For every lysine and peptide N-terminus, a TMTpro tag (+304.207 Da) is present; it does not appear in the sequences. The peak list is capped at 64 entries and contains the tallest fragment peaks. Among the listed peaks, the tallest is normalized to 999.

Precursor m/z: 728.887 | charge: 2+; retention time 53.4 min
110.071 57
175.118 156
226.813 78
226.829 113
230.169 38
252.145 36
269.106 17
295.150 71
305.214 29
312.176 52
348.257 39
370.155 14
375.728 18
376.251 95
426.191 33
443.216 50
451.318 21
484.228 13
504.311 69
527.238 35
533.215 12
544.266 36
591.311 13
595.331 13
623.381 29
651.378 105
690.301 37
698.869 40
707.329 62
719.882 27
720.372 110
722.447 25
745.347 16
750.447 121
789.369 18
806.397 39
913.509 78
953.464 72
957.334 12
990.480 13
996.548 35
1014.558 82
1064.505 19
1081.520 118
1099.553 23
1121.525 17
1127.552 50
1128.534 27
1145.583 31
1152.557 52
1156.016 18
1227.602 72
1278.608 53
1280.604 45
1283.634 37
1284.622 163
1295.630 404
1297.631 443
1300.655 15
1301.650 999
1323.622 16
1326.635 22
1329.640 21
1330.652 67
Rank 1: AQFVYTMHR, probability 0.99
Chemical formula: C60[13C]7H102N16[15N]2O16S; Intensity explained: 36%; Observed mass: 1455.759 Da; Residues whose order the peaks leave open: none
Fragment matches: 110.07 (imm H) | 175.12 (y(1)) | 295.15 (y(2)-NH3) | 305.21 (whole tag) | 312.18 (y(2)) | 348.26 (a(1)) | 370.16 (TMH internal) | 376.25 (b(1)) | 426.19 (y(3)-NH3) | 443.22 (y(3)) | 504.31 (b(2)) | 527.24 (y(4)-NH3) | 533.22 (YTMH internal) | 544.27 (y(4)) | 623.38 (a(3)) | 651.38 (b(3)) | 690.30 (y(5)-NH3) | 707.33 (y(5)) | 719.88 (p-H2O++) | 720.37 (p-NH3++) | 722.45 (a(4)) | 750.45 (b(4)) | 789.37 (y(6)-NH3) | 806.40 (y(6)) | 913.51 (b(5)) | 953.46 (y(7)) | 996.55 (b(6)-H2O) | 1014.56 (b(6)) | 1064.51 (y(8)-NH3) | 1081.52 (y(8))

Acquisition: Enzymatic digestion was performed using trypsin. Measurements were performed with Orbitrap Fusion Lumos as the instrument.